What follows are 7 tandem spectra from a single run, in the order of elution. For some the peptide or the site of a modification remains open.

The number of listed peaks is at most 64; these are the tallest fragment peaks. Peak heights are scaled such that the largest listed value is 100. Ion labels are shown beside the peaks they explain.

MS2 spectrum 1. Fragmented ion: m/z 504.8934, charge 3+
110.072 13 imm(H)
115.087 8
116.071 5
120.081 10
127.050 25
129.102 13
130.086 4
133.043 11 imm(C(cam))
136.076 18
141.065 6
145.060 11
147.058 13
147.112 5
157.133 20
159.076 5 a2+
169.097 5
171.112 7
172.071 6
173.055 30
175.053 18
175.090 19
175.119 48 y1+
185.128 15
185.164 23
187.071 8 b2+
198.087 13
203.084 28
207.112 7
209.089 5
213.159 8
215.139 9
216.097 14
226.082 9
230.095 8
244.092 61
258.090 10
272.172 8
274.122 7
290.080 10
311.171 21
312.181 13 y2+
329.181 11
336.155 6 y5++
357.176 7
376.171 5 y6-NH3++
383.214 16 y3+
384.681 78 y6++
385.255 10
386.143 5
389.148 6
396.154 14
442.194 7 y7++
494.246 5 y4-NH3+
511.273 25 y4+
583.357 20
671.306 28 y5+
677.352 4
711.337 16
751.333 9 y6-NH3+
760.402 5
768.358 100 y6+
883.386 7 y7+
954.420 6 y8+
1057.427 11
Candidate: DALVC[+57.0215]ADPC[+57.0215]QAHR, confident
Cleavages seen: 9 of 12
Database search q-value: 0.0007
Observed mass: 1511.658 Da
Residues the ladder does not order: D1-A2, L3-C5

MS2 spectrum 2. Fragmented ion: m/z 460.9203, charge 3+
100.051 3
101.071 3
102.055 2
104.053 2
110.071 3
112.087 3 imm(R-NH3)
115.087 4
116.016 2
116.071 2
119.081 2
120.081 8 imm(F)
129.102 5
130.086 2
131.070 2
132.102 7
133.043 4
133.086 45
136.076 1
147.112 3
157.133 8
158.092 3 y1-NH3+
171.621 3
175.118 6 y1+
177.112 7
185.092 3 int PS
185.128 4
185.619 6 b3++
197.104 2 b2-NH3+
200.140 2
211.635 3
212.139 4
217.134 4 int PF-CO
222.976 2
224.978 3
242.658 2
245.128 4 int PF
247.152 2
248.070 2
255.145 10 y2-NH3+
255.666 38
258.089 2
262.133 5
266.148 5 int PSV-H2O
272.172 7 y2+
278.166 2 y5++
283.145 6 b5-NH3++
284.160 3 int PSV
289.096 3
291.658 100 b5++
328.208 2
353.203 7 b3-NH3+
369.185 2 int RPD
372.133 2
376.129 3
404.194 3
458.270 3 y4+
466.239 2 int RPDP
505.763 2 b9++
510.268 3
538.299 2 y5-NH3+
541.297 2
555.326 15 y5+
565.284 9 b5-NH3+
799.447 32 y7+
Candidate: GRRPDPFPSVPR, confident
Cleavages seen: 7 of 11
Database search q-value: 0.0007
Observed mass: 1379.739 Da
Residues the ladder does not order: G1-R3, P4-D5, P6-F7

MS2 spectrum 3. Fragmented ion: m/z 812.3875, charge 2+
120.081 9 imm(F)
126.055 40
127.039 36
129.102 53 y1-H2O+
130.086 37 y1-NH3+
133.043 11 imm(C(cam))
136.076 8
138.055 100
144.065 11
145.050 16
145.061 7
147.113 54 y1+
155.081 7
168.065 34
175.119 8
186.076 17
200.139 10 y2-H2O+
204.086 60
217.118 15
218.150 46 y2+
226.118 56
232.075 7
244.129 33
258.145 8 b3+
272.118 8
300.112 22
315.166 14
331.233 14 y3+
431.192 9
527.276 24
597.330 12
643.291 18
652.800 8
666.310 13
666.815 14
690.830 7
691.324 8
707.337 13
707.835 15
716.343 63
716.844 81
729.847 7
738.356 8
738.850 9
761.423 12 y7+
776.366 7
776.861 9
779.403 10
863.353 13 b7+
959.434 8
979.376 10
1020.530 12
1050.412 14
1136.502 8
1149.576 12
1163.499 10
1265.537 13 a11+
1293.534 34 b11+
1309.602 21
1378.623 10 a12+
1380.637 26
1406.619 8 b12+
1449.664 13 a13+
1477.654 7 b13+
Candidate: SVAC[+57.0215]EC[+57.0215]RPGFELAK, leaning
Observed mass: 1622.760 Da

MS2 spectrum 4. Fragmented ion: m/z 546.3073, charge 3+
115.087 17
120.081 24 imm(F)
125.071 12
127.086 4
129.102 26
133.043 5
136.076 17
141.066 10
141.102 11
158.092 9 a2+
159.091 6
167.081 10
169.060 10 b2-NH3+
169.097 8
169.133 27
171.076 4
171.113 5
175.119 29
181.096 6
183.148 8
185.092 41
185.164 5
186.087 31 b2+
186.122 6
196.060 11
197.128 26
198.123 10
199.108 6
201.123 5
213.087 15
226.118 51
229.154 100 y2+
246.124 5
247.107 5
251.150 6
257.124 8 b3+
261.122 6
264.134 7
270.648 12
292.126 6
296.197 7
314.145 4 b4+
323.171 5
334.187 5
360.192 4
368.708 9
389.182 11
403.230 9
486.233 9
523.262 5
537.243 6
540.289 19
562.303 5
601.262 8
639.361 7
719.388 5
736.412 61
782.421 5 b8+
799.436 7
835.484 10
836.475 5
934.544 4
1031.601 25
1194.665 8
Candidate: ANAGKPKDPTFIPAPI, leaning
Observed mass: 1635.900 Da

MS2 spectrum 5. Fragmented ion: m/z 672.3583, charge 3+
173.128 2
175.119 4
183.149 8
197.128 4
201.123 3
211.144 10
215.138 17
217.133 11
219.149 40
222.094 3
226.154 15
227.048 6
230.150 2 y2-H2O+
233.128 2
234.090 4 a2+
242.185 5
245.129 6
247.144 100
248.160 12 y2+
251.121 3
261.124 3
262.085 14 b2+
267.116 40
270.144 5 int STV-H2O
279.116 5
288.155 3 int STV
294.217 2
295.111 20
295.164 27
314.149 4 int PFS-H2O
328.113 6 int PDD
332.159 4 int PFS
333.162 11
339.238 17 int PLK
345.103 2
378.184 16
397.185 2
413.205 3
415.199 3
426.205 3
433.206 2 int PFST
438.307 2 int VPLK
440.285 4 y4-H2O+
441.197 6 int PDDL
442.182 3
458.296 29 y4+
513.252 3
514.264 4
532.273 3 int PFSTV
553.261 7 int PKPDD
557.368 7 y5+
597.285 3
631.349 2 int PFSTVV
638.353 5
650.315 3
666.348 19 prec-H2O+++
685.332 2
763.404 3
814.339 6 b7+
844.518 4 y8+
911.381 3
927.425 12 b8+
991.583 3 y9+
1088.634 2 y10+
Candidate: TC[+57.0215]PKPDDLPFSTVVPLKT, fairly confident
Cleavages seen: 8 of 17
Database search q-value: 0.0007
Observed mass: 2014.053 Da
Residues the ladder does not order: T1-C2, P3-D7, S11-V13, P15-L16, K17-T18

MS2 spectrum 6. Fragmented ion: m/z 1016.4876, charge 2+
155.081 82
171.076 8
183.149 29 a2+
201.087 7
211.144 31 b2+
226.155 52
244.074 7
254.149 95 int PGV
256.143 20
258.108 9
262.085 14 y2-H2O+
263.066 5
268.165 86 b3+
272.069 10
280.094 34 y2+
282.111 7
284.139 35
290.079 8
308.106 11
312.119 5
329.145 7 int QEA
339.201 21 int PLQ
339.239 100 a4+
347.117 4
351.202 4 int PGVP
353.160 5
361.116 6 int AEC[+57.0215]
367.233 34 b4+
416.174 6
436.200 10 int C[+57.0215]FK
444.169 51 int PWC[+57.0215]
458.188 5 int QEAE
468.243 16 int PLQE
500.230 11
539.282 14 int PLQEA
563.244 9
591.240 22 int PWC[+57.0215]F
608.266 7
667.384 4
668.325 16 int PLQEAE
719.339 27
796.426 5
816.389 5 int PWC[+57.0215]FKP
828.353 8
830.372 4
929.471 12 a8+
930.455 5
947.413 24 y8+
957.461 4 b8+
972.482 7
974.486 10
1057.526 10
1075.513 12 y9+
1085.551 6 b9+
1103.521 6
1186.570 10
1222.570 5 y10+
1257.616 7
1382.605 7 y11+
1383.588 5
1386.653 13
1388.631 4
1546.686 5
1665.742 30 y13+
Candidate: IPGVPWC[+57.0215]FKPLQEAEC[+57.0215]T, confident
Cleavages seen: 8 of 16
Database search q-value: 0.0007
Observed mass: 2030.961 Da
Residues the ladder does not order: I1-P2, P5-W6, P10-E15, C16-T17

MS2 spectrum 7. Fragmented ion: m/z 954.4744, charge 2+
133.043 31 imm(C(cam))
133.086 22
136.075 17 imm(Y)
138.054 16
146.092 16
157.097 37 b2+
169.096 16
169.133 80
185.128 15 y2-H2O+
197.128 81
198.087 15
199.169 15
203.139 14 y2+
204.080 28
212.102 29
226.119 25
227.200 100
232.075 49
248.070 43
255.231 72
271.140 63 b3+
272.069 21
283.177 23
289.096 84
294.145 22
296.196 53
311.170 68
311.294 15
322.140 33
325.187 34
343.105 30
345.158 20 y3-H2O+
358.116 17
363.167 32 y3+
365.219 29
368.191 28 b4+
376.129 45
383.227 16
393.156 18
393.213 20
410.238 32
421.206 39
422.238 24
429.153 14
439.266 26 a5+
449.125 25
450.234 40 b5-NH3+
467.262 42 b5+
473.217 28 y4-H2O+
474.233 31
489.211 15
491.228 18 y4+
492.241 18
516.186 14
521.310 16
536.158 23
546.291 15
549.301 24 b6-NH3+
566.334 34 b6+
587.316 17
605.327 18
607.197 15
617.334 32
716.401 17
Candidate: GVNPVVSYAVALSC[+57.0215]QC[+57.0215]AL, fairly confident
Cleavages seen: 8 of 17
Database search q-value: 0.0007
Observed mass: 1906.934 Da
Residues the ladder does not order: G1-V2, S7-C14, A17-L18

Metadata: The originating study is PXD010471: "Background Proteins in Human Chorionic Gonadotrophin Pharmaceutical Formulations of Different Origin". Species of origin: Homo sapiens. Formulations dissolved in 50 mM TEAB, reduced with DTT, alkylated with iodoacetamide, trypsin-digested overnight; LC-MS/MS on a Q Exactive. Digestion was done with trypsin. Spectra were acquired by HCD fragmentation; the instrument was Q Exactive.